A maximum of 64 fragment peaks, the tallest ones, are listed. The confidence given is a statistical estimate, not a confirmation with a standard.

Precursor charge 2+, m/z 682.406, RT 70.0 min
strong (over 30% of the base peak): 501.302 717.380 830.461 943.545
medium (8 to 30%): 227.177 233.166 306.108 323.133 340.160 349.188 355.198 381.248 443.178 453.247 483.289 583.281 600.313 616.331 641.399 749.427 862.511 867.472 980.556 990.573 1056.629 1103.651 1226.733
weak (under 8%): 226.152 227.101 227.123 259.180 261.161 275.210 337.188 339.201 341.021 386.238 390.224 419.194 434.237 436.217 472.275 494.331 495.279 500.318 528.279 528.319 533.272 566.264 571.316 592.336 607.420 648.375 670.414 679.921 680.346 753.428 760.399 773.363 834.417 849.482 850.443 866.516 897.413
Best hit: FLLQLTNVLFR
Confidence: 99%
Other contenders: -
Mods: none
Theoretical neutral mass: 1362.8024 Da
Share of listed intensity explained: 17%
Cleavages seen: 6 of 10
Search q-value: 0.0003
Observed mass: 1362.797 Da
Order taken from the database: F1-L2, V8-R11
Peaks accounted for: y5 = 648.375; y6 = 749.427; y7 = 862.511; y8 = 990.573; y9 = 1103.651; b2 = 261.161; b7 = 830.461; a2 = 233.166

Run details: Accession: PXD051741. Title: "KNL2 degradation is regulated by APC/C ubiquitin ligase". The sample originates from Arabidopsis thaliana. The study asks how the kinetochore protein KNL2 is degraded in Arabidopsis and tests the role of the APC/C ubiquitin ligase. Tagged KNL2 was affinity-purified from Arabidopsis suspension cells, and the co-purified proteins were identified by gel-based LC-MS/MS to find interaction partners, including ubiquitin-pathway proteins. Experimental condition: extract: IgG bead affinity purification, in-gel tryptic digest. Protease for the digest: trypsin. The mass spectrometer was maXis.